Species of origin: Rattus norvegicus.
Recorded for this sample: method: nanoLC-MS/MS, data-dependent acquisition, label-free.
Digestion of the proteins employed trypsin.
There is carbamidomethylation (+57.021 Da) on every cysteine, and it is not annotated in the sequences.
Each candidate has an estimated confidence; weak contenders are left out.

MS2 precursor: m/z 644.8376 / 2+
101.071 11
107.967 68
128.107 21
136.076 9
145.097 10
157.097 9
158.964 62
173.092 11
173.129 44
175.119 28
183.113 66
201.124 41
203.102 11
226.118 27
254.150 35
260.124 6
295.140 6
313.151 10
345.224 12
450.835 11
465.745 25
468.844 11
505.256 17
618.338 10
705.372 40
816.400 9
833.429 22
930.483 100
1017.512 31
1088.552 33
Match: VTASPQSLCGLR
Probability: 0.99
Could also be: nothing close
Mods: only the fixed ones; Chemical formula: C53H93N17O18S; Error: +0.1 ppm; Cleavages seen: 9 of 11; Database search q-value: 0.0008; Neutral mass: 1287.661 Da; Residues whose order the peaks leave open: V1-T2, G10-L11
Peak assignments:
930.483: y8
183.113: b2-H2O
173.129: a2
201.124: b2
705.372: y6
254.150: b3-H2O
1088.552: y10
1017.512: y9
175.119: y1
226.118: internal PQ
465.745: y8++
833.429: y7
505.256: y4
345.224: y3
173.092: internal TA
101.071: imm. Q
313.151: internal SPQ
145.097: internal TA-CO
618.338: y5
816.400: y7-NH3
260.124: internal TAS
295.140: internal SPQ-H2O